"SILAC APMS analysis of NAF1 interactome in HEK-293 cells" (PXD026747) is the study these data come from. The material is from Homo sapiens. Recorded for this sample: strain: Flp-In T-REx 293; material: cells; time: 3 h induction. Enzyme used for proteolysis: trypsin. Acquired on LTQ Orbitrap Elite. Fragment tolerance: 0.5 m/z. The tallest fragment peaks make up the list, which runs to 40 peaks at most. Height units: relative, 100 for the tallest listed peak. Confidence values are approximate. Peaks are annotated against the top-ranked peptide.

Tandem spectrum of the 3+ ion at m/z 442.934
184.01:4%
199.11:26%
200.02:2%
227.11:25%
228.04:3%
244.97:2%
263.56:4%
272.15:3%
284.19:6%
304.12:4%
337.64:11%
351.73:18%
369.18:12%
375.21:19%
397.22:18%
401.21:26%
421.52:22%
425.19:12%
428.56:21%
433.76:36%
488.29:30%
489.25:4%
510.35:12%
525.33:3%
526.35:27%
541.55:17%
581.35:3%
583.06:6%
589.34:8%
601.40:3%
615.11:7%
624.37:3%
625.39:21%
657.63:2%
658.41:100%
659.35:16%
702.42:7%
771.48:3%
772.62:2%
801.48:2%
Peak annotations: {"y4": 526.35, "y5": 625.39, "b5": 589.34, "b6": 702.42, "b6++": 351.73, "b7": 801.48, "b7++": 401.21}
First choice: DK(+4.03)LNNLVLFDK(+4.03)
Match confidence: 40%
Next best: other 60%